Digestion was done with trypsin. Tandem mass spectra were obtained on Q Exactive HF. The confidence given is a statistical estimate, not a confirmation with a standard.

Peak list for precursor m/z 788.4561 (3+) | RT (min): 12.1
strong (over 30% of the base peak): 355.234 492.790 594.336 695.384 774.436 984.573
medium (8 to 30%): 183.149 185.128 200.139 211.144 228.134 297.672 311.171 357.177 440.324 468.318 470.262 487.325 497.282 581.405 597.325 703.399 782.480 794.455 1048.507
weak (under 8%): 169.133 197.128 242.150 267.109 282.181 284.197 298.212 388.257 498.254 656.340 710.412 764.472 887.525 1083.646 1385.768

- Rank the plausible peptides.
  1. AIIGIISNPVNSTVPIASEVLQK (99%)

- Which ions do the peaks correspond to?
  984.573 y(9); 774.436 y(7); 492.790 y(9)++; 355.234 b(4); 468.318 b(5); 183.149 internal PI-CO; 185.128 b(2); 597.325 internal PIASEV; 470.262 internal EVLQ; 211.144 internal PI; 703.399 y(6); 311.171 internal NPV; 440.324 a(5); 487.325 y(4); 581.405 b(6); 782.480 b(8); 498.254 internal PIASE; 764.472 b(8)-H2O; 282.181 internal PIA; 388.257 y(3); 298.212 b(3); 197.128 internal PV; 1385.768 y(13); 242.150 internal LQ; 1083.646 y(10); 887.525 y(8); 284.197 internal IIG; 169.133 internal PV-CO